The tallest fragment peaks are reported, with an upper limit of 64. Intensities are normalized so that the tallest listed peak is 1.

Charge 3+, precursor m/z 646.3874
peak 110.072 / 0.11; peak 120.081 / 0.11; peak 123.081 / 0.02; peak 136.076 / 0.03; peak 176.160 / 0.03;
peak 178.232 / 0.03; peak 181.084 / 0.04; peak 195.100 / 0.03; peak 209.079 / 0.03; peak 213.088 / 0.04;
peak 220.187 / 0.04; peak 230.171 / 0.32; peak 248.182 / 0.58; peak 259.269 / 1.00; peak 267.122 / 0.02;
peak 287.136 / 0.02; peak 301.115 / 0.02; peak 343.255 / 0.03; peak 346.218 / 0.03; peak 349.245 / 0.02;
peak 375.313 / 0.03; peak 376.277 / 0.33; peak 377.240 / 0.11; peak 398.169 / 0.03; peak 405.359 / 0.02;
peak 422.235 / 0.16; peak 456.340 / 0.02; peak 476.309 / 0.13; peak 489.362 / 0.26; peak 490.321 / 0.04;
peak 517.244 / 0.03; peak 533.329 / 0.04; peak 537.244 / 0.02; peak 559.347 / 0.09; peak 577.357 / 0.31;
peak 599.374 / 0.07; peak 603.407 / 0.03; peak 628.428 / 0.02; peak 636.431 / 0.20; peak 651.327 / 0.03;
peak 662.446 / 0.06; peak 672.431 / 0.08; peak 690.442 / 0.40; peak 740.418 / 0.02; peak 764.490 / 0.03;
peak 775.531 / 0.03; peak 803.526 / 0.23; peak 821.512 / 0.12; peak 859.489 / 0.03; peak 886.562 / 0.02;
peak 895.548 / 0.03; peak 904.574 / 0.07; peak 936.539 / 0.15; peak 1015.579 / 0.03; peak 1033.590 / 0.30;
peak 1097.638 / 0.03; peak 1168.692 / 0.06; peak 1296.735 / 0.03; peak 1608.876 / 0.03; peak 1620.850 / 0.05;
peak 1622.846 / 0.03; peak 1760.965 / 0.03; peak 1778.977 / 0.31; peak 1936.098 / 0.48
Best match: [TMT6plex]-FVTLLTPDGQFLK[TMT6plex], probability 99%
Modifications: a TMT 6/10/11-plex tag on the N-terminus and a TMT 6/10/11-plex tag on K13
Elemental formula: C87[13C]8H151N17[15N]2O23
Precursor error: -1.8 ppm
Bonds covered: 12 of 12
Source protein: Anti-sigma-I factor RsgI (rsgI, O31655)
Location: 13-25
Protein's organism: Bacillus subtilis
Observed mass: 1936.140 Da
Residues the ladder does not order: none
Peak labels: y1 = 376.277, y2 = 489.362, y3 = 636.431, y4 = 764.490, y5 = 821.512, y6 = 936.539, y7 = 1033.590, b1 = 377.240, b2 = 476.309, b3 = 577.357, b4 = 690.442, b5 = 803.526, b6 = 904.574, y7-18 = 1015.579, b3-18 = 559.347, b4-18 = 672.431, b6-18 = 886.562, a1 = 349.245, a4 = 662.446, a5 = 775.531, internal PD = 213.088, internal DGQ = 301.115, internal PDGQ = 398.169, F immonium = 120.081, intact tag = 230.171

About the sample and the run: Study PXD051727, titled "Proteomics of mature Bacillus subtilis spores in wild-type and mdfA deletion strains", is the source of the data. Material from Bacillus subtilis PY79 was analysed. The study asks how metabolic differentiation during sporulation, which depends on the mdfA (yjbA) gene, affects the proteome of mature Bacillus subtilis spores. Wild-type and mdfA deletion spores were labelled with two TMT10plex tags (129C and 130N), combined, and split into eight high-pH reversed-phase fractions. Peptides were produced with trypsin as the protease. Instrument for these spectra: Orbitrap Fusion.